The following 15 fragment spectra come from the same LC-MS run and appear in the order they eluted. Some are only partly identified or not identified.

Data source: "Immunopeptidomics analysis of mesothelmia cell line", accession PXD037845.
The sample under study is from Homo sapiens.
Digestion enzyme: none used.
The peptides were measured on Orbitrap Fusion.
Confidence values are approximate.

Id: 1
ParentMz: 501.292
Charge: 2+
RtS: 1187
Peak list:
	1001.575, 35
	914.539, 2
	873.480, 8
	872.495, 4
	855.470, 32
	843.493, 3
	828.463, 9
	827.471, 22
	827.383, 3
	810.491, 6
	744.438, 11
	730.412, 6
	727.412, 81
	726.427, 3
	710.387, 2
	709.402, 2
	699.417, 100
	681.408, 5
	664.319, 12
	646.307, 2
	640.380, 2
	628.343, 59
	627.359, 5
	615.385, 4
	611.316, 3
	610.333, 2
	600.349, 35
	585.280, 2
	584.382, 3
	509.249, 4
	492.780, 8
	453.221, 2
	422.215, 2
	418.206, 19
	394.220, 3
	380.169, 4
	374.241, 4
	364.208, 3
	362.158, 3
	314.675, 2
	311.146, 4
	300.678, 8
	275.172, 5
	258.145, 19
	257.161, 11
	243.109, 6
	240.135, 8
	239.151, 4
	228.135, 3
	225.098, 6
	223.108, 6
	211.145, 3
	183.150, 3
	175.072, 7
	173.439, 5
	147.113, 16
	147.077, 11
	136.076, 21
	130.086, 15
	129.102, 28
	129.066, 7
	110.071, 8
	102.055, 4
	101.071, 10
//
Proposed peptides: {"KEEIRAKQ": "low, 60%", "KEEAIRQK": "very low, 25%", "anything else": "very low, 15%"}
Peak annotations for the first candidate: 147.077 y1 +Q | 275.172 y2 +K | 744.438 y6 | 873.480 y7 +E | 258.145 b2 +KE | 727.412 b6 | 364.208 b6++ | 129.066 y1-H2O | 257.161 y2-H2O | 726.427 y6-H2O | 855.470 y7-H2O | 240.135 b2-H2O | 709.402 b6-H2O | 710.387 b6-NH3 | 699.417 a6 | 492.780 prec-NH3++ | 1001.575 prec | 101.071 Q immonium | 102.055 E immonium

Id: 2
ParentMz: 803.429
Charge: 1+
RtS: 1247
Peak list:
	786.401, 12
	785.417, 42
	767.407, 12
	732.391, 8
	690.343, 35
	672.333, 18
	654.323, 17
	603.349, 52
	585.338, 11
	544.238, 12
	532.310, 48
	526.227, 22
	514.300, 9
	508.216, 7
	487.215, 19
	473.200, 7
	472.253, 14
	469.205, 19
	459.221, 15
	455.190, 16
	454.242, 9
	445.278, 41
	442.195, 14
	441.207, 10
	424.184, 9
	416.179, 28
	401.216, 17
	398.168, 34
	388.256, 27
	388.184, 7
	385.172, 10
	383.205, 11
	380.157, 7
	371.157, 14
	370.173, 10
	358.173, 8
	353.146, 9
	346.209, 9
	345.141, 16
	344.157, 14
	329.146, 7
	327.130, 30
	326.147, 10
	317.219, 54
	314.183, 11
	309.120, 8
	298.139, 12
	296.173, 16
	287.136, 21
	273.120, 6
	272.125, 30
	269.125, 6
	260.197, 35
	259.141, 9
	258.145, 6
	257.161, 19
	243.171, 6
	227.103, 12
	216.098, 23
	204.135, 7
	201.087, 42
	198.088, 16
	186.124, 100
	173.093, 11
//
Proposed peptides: {"EAASQGLK": "low, 50%", "GDVGSAGLK": "low, 40%"}
Peak annotations for the first candidate: 260.197 y2 +LK | 317.219 y3 +G | 445.278 y4 +Q | 532.310 y5 +S | 603.349 y6 +A | 201.087 b2 +EA | 272.125 b3 +A | 487.215 b5 +SQ | 544.238 b6 +G | 514.300 y5-H2O | 585.338 y6-H2O | 469.205 b5-H2O | 526.227 b6-H2O | 173.093 a2 | 459.221 a5 | 785.417 prec-H2O | 786.401 prec-NH3 | 269.125 ASQ-H2O internal | 273.120 SQG internal | 287.136 ASQ internal | 344.157 ASQG internal | 358.173 AASQ internal

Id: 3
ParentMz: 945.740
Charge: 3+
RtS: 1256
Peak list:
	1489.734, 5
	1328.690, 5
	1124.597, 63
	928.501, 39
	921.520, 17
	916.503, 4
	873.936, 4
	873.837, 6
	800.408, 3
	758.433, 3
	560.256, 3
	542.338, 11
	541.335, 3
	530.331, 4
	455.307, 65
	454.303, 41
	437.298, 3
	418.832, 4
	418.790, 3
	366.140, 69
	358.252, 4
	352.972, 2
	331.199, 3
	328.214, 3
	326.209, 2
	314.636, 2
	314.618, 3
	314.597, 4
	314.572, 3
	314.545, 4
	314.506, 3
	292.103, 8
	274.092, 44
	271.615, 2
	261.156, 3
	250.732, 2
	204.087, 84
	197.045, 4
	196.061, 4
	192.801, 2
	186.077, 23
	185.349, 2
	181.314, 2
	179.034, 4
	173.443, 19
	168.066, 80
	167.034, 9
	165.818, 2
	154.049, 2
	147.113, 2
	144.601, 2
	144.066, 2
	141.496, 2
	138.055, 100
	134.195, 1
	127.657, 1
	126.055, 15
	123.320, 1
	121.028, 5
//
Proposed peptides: not identified

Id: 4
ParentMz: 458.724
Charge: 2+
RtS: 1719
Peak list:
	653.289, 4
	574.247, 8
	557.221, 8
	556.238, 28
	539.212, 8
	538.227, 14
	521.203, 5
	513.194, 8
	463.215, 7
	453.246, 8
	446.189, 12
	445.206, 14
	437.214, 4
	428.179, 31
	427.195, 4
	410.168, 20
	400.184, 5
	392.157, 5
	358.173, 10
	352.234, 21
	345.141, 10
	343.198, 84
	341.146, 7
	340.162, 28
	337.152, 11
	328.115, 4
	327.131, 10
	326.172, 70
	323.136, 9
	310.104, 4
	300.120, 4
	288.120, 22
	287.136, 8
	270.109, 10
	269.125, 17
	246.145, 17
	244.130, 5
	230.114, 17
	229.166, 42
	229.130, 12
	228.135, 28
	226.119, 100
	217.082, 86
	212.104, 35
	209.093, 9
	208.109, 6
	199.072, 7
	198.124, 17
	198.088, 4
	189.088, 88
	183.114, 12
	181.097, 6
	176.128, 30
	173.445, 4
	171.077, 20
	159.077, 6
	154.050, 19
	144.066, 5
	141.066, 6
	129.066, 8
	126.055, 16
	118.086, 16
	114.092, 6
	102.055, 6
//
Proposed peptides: {"SEAGTQPQV": "very high, 98%"}
Mods: none
Protein: Heat shock protein 105 kDa (HSPH1, Q92598)
Peak annotations: 118.086 y1 +V | 246.145 y2 +Q | 343.198 y3 +P | 217.082 b2 +SE | 288.120 b3 +A | 345.141 b4 +G | 446.189 b5 +T | 574.247 b6 +Q | 228.135 y2-H2O | 326.172 y3-NH3 | 453.246 y4-H2O | 199.072 b2-H2O | 270.109 b3-H2O | 327.131 b4-H2O | 428.179 b5-H2O | 556.238 b6-H2O | 557.221 b6-NH3 | 653.289 b7-H2O | 189.088 a2 | 129.066 AG internal | 141.066 GT-H2O internal | 159.077 GT internal | 198.124 QP-CO internal | 212.104 TQ-H2O internal | 226.119 QP internal | 230.114 TQ internal | 269.125 GTQ-H2O internal | 287.136 GTQ internal | 358.173 AGTQ internal | 102.055 E immonium

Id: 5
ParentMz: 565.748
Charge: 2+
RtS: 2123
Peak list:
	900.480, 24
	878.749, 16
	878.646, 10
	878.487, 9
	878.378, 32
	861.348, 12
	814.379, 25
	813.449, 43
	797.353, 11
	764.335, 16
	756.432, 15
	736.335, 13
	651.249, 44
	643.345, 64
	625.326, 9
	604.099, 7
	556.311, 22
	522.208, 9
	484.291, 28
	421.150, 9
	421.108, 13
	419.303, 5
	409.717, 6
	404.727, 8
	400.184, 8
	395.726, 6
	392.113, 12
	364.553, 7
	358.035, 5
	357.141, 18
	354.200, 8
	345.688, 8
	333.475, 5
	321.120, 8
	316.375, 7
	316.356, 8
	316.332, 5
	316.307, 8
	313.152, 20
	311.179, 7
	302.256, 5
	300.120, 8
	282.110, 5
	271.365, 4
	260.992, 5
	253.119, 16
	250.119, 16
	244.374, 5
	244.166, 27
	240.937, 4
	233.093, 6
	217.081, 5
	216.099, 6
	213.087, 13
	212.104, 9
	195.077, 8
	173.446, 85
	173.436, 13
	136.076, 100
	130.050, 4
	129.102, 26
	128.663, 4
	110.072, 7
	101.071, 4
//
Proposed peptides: {"KMM(+15.99)DEINYA": "low, 50%", "KM(+15.99)MDEINYA": "very low, 30%", "anything else": "very low, 20%"}
Peak annotations for the first candidate: 253.119 y2 +YA | 522.208 b4 | 651.249 b5 +E | 764.335 b6 +I | 878.378 b7 +N | 814.379 b7-CH4SO | 861.348 b7-NH3 | 736.335 a6 | 392.113 M(+15.99)DE internal | 136.076 Y immonium

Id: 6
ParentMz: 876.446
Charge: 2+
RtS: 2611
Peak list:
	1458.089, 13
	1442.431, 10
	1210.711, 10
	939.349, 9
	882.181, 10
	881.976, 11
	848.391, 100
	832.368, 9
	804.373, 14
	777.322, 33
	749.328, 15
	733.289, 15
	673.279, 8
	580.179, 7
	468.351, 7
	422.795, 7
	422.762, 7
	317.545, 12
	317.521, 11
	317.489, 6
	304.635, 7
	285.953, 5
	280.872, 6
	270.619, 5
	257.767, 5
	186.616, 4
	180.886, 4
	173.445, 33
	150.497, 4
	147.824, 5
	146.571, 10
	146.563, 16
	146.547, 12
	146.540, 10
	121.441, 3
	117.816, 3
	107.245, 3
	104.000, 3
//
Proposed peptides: no confident match

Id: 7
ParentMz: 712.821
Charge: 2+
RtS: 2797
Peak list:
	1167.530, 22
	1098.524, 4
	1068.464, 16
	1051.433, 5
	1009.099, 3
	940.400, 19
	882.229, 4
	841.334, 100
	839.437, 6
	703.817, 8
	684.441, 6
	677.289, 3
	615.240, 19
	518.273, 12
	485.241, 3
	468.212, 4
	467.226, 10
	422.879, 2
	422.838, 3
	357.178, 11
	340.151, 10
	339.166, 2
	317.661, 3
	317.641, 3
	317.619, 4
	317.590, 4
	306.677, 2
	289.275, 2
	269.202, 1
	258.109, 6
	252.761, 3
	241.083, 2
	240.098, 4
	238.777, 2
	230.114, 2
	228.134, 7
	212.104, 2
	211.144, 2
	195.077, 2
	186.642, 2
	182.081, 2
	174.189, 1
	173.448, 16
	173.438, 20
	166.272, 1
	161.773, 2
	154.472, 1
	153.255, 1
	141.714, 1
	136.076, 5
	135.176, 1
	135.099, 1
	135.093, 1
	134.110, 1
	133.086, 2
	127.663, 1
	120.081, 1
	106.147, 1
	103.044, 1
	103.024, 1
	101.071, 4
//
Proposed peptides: unknown

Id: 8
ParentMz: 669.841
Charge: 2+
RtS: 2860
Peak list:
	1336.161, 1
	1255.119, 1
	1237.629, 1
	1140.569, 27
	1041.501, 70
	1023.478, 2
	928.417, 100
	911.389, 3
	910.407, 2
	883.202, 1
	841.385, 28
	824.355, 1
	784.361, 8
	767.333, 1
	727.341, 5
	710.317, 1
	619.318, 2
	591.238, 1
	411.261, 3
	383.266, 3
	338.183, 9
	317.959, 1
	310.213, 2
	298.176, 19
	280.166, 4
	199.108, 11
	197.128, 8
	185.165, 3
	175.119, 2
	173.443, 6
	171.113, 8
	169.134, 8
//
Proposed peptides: unknown

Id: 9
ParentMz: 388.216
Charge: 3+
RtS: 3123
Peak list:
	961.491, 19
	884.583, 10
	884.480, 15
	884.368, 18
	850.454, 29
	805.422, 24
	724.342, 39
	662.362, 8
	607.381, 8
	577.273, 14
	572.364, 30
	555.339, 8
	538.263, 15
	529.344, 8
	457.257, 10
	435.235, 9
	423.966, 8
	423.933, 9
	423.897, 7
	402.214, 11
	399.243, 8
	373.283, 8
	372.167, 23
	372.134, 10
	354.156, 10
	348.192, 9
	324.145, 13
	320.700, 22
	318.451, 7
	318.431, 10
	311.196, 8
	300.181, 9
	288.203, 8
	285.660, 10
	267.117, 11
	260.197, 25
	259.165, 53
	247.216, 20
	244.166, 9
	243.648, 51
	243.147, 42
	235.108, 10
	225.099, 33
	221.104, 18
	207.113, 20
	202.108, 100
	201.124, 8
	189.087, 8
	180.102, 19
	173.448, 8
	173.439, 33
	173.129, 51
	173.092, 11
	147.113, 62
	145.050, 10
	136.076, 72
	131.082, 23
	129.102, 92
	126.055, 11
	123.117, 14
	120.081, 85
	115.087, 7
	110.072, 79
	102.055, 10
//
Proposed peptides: unknown

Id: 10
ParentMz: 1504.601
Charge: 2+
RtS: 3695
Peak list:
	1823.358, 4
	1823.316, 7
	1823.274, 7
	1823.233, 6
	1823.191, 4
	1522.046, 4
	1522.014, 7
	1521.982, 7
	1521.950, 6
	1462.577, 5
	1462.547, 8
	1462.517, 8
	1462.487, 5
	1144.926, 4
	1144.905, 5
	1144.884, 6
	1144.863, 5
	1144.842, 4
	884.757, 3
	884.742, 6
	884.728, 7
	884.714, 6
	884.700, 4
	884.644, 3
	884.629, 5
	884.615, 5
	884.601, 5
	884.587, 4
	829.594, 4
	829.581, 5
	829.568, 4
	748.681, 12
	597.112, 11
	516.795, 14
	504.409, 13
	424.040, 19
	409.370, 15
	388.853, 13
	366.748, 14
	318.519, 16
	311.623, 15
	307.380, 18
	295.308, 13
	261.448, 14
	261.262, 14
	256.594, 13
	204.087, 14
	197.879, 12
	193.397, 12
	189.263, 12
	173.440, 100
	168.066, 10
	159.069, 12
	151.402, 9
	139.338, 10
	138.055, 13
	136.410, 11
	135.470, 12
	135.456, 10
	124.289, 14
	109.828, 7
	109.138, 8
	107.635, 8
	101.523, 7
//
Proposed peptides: not identified

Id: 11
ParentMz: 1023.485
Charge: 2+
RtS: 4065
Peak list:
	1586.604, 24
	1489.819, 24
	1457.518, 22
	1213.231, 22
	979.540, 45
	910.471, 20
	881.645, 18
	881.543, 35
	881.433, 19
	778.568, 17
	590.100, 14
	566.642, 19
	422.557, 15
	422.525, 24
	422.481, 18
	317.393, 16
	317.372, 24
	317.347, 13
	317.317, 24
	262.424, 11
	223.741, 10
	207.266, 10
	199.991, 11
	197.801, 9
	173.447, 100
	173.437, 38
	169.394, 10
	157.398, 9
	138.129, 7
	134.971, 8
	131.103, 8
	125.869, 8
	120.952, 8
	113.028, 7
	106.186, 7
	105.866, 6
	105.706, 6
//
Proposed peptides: none found

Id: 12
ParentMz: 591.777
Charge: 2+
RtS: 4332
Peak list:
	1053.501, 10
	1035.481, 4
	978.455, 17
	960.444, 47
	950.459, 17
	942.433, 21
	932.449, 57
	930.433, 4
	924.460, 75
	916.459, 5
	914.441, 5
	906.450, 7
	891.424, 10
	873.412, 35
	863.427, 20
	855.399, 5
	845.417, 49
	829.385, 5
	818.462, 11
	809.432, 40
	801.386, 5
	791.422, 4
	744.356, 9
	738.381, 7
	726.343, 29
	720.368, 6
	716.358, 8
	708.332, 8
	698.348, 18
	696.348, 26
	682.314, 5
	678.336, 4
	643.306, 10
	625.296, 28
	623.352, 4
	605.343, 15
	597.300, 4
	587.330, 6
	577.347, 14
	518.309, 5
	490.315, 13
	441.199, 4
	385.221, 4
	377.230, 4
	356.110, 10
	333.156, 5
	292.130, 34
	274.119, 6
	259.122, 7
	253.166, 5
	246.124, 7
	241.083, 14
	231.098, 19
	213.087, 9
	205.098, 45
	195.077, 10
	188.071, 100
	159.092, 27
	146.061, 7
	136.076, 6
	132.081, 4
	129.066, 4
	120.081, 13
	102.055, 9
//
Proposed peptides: no confident match

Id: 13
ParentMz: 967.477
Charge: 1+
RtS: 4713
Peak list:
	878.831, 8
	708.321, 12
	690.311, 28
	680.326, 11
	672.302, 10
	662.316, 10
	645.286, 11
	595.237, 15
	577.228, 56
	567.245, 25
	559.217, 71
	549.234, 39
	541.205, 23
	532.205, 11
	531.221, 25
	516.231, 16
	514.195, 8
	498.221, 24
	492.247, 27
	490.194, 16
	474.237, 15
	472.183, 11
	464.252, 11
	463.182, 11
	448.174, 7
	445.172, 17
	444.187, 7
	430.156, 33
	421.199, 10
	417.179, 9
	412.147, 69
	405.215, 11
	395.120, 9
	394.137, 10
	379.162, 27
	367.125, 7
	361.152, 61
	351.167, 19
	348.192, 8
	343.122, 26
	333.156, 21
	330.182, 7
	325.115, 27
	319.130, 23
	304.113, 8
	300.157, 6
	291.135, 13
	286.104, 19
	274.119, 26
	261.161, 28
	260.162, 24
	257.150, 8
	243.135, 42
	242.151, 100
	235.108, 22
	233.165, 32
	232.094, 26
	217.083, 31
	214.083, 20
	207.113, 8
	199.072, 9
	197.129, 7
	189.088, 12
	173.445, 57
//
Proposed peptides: {"SESGSFLQL": "high, 90%"}
Mods: none
Protein: Tetratricopeptide repeat protein 27 (TTC27, Q6P3X3)
Peak annotations: 260.162 y2 +QL | 217.083 b2 +SE | 304.113 b3 +S | 448.174 b5 +GS | 595.237 b6 +F | 708.321 b7 +L | 242.151 y2-H2O | 343.122 b4-H2O | 430.156 b5-H2O | 577.228 b6-H2O | 690.311 b7-H2O | 189.088 a2 | 567.245 a6 | 680.326 a7

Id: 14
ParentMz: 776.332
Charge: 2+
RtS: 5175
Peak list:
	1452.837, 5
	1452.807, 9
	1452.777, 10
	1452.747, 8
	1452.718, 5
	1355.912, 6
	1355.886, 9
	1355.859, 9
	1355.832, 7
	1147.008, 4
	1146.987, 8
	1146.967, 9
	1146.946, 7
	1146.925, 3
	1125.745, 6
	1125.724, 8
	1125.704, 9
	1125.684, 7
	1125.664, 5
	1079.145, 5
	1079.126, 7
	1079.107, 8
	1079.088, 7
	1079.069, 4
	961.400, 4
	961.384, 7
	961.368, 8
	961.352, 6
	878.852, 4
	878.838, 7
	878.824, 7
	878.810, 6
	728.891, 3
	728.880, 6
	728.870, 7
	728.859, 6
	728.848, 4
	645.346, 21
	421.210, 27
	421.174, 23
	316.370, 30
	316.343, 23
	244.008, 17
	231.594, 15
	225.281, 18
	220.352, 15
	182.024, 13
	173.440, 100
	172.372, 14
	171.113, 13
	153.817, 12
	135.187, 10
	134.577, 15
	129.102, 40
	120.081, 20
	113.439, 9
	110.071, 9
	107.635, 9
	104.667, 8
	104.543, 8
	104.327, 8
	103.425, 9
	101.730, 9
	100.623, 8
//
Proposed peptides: no reliable match

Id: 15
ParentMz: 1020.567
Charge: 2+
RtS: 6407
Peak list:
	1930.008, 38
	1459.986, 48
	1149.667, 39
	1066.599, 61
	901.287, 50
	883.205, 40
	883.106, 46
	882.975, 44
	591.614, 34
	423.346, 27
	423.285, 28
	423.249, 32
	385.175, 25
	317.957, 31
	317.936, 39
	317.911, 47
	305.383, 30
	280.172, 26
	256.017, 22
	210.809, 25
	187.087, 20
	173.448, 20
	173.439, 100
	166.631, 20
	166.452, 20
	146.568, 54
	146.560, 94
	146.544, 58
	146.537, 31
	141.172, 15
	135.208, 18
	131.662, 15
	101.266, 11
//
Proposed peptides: no peptide assigned